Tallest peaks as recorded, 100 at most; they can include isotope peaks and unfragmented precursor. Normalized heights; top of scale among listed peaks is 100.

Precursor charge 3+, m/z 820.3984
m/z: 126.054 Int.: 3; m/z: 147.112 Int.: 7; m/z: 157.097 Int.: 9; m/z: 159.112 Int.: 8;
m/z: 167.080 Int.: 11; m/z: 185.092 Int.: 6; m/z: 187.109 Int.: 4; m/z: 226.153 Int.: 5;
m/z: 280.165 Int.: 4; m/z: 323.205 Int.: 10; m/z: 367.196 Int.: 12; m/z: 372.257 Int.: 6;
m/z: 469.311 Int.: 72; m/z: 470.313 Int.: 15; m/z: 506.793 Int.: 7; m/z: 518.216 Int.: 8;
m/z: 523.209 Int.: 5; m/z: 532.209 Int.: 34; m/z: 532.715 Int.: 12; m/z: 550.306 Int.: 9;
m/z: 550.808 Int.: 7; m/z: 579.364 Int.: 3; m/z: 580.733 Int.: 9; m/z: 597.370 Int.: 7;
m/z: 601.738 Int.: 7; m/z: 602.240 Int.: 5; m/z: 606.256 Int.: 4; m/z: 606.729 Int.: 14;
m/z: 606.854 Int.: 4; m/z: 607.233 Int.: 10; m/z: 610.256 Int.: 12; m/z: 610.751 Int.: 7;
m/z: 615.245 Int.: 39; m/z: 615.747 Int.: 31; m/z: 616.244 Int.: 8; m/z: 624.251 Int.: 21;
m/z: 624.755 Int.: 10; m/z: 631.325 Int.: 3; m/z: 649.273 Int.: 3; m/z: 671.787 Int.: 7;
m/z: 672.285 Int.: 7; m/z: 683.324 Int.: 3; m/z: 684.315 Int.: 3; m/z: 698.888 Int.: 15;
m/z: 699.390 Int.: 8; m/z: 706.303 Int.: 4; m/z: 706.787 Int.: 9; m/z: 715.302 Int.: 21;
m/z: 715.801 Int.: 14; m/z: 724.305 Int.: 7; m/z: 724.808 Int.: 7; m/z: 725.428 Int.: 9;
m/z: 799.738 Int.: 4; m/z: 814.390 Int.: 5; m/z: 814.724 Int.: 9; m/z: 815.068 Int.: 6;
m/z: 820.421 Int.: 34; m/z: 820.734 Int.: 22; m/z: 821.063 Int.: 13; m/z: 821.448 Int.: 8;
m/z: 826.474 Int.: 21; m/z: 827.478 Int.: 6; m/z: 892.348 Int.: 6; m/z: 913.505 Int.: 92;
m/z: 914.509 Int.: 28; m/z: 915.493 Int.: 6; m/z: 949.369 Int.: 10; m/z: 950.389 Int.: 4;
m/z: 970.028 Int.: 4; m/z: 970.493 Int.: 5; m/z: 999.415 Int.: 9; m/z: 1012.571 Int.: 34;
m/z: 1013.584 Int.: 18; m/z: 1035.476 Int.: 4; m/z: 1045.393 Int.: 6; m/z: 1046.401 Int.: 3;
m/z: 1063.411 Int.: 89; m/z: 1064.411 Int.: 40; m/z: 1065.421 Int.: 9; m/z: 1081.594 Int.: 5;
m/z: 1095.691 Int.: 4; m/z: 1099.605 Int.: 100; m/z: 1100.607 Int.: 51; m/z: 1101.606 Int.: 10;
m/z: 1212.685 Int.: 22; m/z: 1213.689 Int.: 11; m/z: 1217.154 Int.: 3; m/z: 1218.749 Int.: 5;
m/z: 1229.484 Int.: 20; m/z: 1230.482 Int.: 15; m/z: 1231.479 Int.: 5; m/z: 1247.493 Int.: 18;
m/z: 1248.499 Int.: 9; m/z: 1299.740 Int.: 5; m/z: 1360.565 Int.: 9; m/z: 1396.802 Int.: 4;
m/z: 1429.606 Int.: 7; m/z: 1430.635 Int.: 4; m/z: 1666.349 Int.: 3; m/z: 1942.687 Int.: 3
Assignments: 147.112 (y1), 157.097 (int PS-CO), 167.080 (int PS-H2O), 185.092 (int PS), 226.153 (int PK), 323.205 (int PPK), 372.257 (y3), 469.311 (y4), 470.313 (y4 M+1), 506.793 (y9++), 523.209 (b9-H2O++), 532.209 (b9++), 532.715 (b9++ M+1), 550.306 (y10++), 550.808 (y10++ M+1), 580.733 (b10++), 597.370 (y5), 606.854 (y11++), 615.245 (b11-H2O++), 615.747 (b11-H2O++ M+1), 616.244 (b11-H2O++ M+2), 624.251 (b11++), 624.755 (b11++ M+1), 671.787 (b12-H2O++), 672.285 (b12-H2O++ M+1), 698.888 (y13++), 699.390 (y13++ M+1), 715.302 (b13-H2O++), 715.801 (b13-H2O++ M+1), 724.305 (b13++), 724.808 (b13++ M+1), 725.428 (y6), 814.390 (p-H2O+++), 814.724 (p-NH3+++), 826.474 (y7), 827.478 (y7 M+1), 892.348 (b7), 913.505 (y8), 914.509 (y8 M+1), 949.369 (b8), 999.415 (b9-CH4SO), 1012.571 (y9), 1045.393 (b9-H2O), 1046.401 (b9-H2O M+1), 1063.411 (b9), 1064.411 (b9 M+1), 1065.421 (b9 M+2), 1081.594 (y10-H2O), 1099.605 (y10), 1100.607 (y10 M+1), 1101.606 (y10 M+2), 1212.685 (y11), 1213.689 (y11 M+1), 1229.484 (b11-H2O), 1230.482 (b11-H2O M+1), 1231.479 (b11-H2O M+2), 1247.493 (b11), 1248.499 (b11 M+1), 1360.565 (b12), 1429.606 (b13-H2O)
Peptide call: (+42.01)-M(+15.99)ETTHSFGNPSISVSTQQPPKK, 99%
Modified residues: acetylation on the N-terminus and oxidation on M1
Monoisotopic mass: 2458.1798 Da
Matched intensity: 79%
Protein's organism: Homo sapiens
Measured neutral mass: 2458.173 Da
Stretches of unproven order: M1-F7, P20-K21

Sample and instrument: Species: Homo sapiens. Enzyme used for proteolysis: trypsin. Precursors were fragmented using HCD.